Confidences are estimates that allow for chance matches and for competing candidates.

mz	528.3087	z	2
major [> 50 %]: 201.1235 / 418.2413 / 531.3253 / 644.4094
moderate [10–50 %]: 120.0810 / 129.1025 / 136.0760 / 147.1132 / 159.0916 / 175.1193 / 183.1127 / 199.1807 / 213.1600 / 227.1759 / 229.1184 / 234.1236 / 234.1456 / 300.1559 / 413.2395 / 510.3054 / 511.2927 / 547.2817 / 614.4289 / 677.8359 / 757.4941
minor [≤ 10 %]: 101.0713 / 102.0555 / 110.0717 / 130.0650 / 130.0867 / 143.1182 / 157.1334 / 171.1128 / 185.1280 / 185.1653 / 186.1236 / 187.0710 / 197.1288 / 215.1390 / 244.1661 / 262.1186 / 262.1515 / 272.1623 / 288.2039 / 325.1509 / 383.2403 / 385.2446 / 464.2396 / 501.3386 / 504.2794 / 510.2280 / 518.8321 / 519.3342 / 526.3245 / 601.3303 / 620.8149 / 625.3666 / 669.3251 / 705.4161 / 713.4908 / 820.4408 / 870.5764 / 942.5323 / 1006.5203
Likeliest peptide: IDLLSPELR - secure
Monoisotopic mass: 1054.6023 Da
Matched intensity: 17%
Backbone bonds with an ion: 5 of 8
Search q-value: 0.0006
From protein: Small ribosomal subunit biogenesis GTPase RsgA (rsgA, Q9KV18)
Neutral mass: 1054.603 Da
Residues whose order the peaks leave open: S5-E7
What each peak is:
175.12	y1
288.20	y2
601.33	y5
942.53	y8
229.12	b2
201.12	a2
102.06	Imm-E
Probably mixed in: QNVVLALGLK (2+), giving y1 147.11, y5 501.34, y6 614.43, b6 625.37, y7 713.49

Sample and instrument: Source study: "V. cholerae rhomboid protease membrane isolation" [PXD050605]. The analysed material came from Vibrio cholerae O1 biovar El Tor str. N16961. The sample: strain: N16961; material: membrane fraction; fraction: gel band 10. Digested with trypsin. Run on Orbitrap Fusion Lumos.